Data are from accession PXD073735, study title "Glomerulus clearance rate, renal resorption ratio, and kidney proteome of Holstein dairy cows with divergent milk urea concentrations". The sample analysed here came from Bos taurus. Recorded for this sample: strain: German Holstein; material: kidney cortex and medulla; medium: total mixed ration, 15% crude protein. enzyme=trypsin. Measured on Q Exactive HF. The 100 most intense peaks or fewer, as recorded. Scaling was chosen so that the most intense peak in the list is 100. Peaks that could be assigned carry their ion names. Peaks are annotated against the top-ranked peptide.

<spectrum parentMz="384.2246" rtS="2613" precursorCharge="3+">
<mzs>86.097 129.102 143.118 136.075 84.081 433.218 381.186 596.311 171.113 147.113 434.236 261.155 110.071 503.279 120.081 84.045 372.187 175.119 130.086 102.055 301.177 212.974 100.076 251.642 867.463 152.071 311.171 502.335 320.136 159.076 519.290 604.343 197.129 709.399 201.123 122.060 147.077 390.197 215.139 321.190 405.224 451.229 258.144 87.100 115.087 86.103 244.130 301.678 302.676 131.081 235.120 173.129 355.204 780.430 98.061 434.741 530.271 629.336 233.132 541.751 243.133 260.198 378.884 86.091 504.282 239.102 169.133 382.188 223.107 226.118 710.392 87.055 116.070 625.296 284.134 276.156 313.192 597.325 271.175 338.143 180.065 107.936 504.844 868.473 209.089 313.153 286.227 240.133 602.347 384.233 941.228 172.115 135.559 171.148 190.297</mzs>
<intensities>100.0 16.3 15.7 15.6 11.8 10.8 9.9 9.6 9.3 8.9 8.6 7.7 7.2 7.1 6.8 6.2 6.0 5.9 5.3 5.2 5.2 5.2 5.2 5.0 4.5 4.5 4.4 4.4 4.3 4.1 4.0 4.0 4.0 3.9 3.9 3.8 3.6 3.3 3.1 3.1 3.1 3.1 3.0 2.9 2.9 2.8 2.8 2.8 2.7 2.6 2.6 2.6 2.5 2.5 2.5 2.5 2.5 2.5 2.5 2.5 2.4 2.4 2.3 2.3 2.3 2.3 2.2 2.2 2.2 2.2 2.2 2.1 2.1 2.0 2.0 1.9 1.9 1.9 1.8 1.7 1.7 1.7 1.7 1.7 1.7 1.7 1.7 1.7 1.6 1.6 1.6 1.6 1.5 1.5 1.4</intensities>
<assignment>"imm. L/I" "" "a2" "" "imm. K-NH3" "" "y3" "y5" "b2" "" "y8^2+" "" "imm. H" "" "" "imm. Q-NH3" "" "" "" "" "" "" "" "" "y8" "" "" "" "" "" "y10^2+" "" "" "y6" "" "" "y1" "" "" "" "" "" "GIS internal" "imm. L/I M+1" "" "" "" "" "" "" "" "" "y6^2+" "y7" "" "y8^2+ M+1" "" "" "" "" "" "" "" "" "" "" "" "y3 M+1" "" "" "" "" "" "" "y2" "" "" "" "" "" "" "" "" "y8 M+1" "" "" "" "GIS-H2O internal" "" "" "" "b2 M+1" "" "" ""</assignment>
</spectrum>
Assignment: LGISALSKPHQ (99%)
Mods: none
Calculated mass: 1149.6506 Da
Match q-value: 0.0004
Protein: Transmembrane protein 14C (TMEM14C, Q3ZCI1)
Taxon: Bos taurus
Residues the ladder does not order: S7-K8
Probable second peptide in the scan: EAHLPVIENK, charge 3, m/z 383.88; its peaks: y1 at 147.113; y2 at 261.155; b3 at 338.143; y3 at 390.197; b4 at 451.229; y4 at 503.279; y5 at 602.347